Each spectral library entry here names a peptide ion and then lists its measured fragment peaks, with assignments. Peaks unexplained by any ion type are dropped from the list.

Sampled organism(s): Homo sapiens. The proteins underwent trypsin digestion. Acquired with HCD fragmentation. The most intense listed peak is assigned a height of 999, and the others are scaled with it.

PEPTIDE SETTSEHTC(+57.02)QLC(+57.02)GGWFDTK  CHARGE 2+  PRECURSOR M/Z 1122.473
• 248.161 → 999 [y2+]
• 1113.965 → 474 [precursor-NH3++]
• 1996.792 → 473 [b17+]
• 970.405 → 449 [y8+]
• 510.257 → 443 [y4+]
• 810.378 → 402 [y7+]
• 1161.447 → 398 [b10+]
• 363.188 → 380 [y3+]
• 1274.534 → 360 [b11+]
• 873.371 → 314 [b8+]
• 1014.433 → 312 [y17++]
• 1472.626 → 303 [y12+]
• 1609.698 → 301 [y13+]
• 1434.564 → 288 [b12+]
• 772.307 → 283 [b7+]
• 1113.468 → 279 [precursor-H2O++]
• 1083.503 → 277 [y9+]
• 1881.771 → 257 [b16+]
• 1548.611 → 252 [b14+]
• 217.083 → 153 [b2+]
• 1734.688 → 152 [b15+]
• 1371.576 → 149 [y11+]
• 805.855 → 139 [y13++ M+1]
• 805.347 → 112 [y13++]
• 1979.781 → 112 [b17-NH3+]
• 401.167 → 111 [b4-H2O+]
• 1454.620 → 94 [y12-H2O+]
• 744.313 → 93 [a7+]
• 913.387 → 89 [y15++]
Conf.: very high